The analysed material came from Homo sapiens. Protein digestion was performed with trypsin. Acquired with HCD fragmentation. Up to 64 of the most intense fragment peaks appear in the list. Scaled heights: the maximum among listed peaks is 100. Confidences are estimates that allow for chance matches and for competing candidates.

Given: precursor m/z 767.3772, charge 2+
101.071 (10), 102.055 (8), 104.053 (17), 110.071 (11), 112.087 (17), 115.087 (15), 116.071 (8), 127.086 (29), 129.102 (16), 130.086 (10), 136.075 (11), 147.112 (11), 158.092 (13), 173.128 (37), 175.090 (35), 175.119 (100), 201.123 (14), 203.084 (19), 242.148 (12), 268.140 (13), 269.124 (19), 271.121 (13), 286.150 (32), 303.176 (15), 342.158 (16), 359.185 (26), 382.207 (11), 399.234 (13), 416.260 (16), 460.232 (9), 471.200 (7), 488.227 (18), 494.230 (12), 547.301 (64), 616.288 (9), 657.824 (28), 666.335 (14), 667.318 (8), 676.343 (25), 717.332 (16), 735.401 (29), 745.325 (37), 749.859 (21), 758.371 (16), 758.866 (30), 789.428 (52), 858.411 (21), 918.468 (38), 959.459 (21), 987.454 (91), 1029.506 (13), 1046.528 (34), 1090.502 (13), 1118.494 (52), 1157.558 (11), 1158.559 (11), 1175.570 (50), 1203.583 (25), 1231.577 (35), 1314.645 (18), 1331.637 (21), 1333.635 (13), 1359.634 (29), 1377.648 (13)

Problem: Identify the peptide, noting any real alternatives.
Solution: AMREQELEMLQR
Confidence: 0.99

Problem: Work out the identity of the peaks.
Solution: immonium Q (101.07), immonium E (102.06), immonium M (104.05), immonium R-NH3 (112.09), y1-NH3+ (158.09), a2+ (175.09), y1+ (175.12), b2+ (203.08), int LQ (242.15), y2-NH3+ (286.15), y2+ (303.18), b3-NH3+ (342.16), b3+ (359.19), y3-NH3+ (399.23), y3+ (416.26), a4+ (460.23), b4-NH3+ (471.20), b4+ (488.23), b8++ (494.23), y4+ (547.30), b5+ (616.29), y10-NH3++ (657.82), y10++ (666.34), y5+ (676.34), a6+ (717.33), b6+ (745.33), precursor-H2O++ (758.37), precursor-NH3++ (758.87), y6+ (789.43), b7+ (858.41), y7+ (918.47), a8+ (959.46), b8+ (987.45), y8-NH3+ (1029.51), y8+ (1046.53), a9+ (1090.50), b9+ (1118.49), y9-H2O+ (1157.56), y9-H2O+ isotope (1158.56), y9+ (1175.57), a10+ (1203.58), b10+ (1231.58), y10-NH3+ (1314.65), a11+ (1331.64), b11+ (1359.63)

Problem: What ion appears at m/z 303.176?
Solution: The identity of the m/z 303.176 peak is y2+: the last 2 residues (QR), charge 1+.